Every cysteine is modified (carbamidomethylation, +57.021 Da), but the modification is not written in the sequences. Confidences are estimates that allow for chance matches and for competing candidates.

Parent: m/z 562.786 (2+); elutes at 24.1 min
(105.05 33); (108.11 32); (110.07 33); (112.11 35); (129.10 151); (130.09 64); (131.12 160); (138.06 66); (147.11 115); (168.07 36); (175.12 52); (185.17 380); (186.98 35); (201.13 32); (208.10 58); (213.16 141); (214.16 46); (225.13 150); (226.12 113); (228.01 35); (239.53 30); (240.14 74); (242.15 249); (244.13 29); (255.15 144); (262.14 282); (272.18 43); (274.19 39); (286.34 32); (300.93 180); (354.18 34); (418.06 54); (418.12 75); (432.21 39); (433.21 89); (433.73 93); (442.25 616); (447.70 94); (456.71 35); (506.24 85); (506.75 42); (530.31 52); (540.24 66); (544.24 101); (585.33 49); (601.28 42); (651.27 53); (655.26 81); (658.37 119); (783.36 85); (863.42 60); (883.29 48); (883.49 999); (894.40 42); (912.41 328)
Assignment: LVEKDYDDK (99%)
Modifications: none; Molecular formula: C49H77N11O19; Calculated monoisotopic mass: 1123.5397 Da; Explained intensity: 34%; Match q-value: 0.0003; From protein: Extracellular electron transfer flavoprotein PplA (pplA, A0AAW9K6Z1); Stretches of unproven order: Y6-D7
Annotation: 185.17 is a2; 912.41 is y7; 262.14 is y2; 129.10 is y1-H2O; 213.16 is b2; 147.11 is y1; 447.70 is y7-H2O 2+; 506.24 is y8 2+; 783.36 is y6; 655.26 is y5; 540.24 is y4; 130.09 is y1-NH3; 863.42 is b7; 585.33 is b5; 894.40 is y7-H2O; 432.21 is b7 2+; 456.71 is y7 2+; 244.13 is y2-H2O

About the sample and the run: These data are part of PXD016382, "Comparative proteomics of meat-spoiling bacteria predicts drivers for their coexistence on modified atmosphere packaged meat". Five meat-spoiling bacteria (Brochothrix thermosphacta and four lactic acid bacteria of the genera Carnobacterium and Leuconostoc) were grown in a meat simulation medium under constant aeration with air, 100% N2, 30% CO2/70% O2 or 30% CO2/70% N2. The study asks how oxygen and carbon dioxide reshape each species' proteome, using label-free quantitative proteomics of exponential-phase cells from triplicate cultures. The peptides result from digestion with trypsin. Spectra were recorded on Q Exactive HF-X using HCD fragmentation.